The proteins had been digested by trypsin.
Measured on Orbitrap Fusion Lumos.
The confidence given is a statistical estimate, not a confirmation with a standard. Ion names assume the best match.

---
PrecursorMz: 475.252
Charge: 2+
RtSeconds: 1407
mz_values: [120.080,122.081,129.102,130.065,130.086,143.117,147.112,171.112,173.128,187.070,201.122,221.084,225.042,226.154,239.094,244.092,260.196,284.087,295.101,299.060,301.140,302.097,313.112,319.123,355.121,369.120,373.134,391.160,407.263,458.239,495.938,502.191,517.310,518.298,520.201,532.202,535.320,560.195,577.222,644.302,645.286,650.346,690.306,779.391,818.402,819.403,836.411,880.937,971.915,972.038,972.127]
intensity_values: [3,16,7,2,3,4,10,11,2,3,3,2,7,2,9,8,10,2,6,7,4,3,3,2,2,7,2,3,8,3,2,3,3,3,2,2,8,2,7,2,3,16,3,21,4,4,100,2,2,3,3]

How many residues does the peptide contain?
8 residues.

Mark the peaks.
147.112 y(1) +K, 260.196 y(2) +L, 407.263 y(3) +F, 535.320 y(4) +Q, 650.346 y(5) +D, 779.391 y(6) +E, 836.411 y(7) +G, 171.112 b(2) +LG, 690.306 b(6), 129.102 y(1)-H2O, 130.086 y(1)-NH3, 517.310 y(4)-H2O, 518.298 y(4)-NH3, 818.402 y(7)-H2O, 143.117 a(2), 187.070 internal GE, 244.092 internal DQ, 284.087 internal GED-H2O, 302.097 internal GED, 355.121 internal EDQ-H2O, 373.134 internal EDQ, 391.160 internal DQF, 520.201 internal EDQF, 120.080 imm F, 819.403 y(7)-H2O+i

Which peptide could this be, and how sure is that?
{"LGEDQFLK": "99%"}

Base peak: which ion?
The peak at m/z 836.411 is assigned to y(7), which represents the last 7 residues (GEDQFLK), charge 1+.